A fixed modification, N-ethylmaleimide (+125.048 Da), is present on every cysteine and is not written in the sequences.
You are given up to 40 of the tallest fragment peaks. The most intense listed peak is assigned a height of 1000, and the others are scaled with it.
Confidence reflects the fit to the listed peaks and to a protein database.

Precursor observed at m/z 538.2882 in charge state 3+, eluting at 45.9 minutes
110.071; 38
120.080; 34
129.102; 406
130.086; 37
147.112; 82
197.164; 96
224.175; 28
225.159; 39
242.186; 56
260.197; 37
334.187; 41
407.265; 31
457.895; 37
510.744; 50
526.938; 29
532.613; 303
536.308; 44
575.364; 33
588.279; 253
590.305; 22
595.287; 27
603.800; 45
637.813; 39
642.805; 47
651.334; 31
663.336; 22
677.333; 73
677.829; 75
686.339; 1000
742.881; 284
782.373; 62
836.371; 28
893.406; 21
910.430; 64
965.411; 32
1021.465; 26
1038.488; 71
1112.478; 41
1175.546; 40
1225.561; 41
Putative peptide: KLPVHQQMDEFLK (99%)
Modifications: none
Theoretical neutral mass: 1611.8443 Da
Peak identities:
110.071	H immonium
120.080	F immonium
129.102	y1-H2O
130.086	y1-NH3
147.112	y1
224.175	b2-H2O
225.159	b2-NH3
242.186	b2
260.197	y2
334.187	internal-PVH
407.265	y3
457.895	y11+++
510.744	y8-H2O++
532.613	parent-NH3+++
536.308	y4
575.364	b5
588.279	y9++
590.305	internal-PVHQQ
595.287	b10-NH3++
603.800	b10++
637.813	y10++
651.334	y5
677.333	b11++
677.829	y11-NH3++
686.339	y11++
742.881	y12++
782.373	y6
893.406	y7-NH3
910.430	y7
1021.465	y8-NH3
1038.488	y8
1175.546	y9

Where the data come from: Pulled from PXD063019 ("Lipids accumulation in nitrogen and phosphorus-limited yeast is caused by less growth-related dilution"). The study covers Yarrowia lipolytica and Rhodotorula toruloides. The sample: strain: IFO0880; material: cells; method: label-free data-dependent acquisition, Orbitrap Fusion Lumos. Digestion of the proteins employed trypsin. The data were collected using HCD fragmentation.